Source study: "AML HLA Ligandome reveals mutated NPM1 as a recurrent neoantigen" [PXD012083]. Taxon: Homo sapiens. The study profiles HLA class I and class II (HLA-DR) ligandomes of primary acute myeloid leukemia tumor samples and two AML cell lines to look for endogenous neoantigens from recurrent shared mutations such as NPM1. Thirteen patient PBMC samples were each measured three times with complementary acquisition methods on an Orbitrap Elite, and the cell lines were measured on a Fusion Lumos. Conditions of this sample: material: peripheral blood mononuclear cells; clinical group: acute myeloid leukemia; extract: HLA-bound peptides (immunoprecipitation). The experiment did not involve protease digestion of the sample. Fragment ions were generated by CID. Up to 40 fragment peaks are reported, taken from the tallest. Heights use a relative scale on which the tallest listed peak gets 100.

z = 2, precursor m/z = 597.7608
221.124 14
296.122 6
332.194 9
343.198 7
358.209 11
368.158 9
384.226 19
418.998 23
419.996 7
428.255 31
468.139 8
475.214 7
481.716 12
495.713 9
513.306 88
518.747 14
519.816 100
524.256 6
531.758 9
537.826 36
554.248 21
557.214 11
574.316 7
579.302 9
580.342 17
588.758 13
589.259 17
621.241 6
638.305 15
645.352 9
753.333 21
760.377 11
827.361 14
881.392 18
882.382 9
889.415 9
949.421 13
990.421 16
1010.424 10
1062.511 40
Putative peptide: SPEQDNRYW
Conf.: 0.99
Mods: none
Elemental formula: C52H71N15O18
Theoretical neutral mass: 1193.5102 Da
Intensity explained: 26%
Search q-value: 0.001
Organism: Homo sapiens
Observed mass: 1193.507 Da
Order not shown by the fragments: none
Fragment assignments: 296.122 (b3-H2O); 368.158 (y2); 495.713 (b8^2+); 524.256 (y3); 554.248 (y8^2+); 557.214 (b5); 588.758 (precursor-H2O^2+); 589.259 (precursor-NH3^2+); 638.305 (y4); 753.333 (y5); 827.361 (b7); 881.392 (y6); 990.421 (b8); 1010.424 (y7)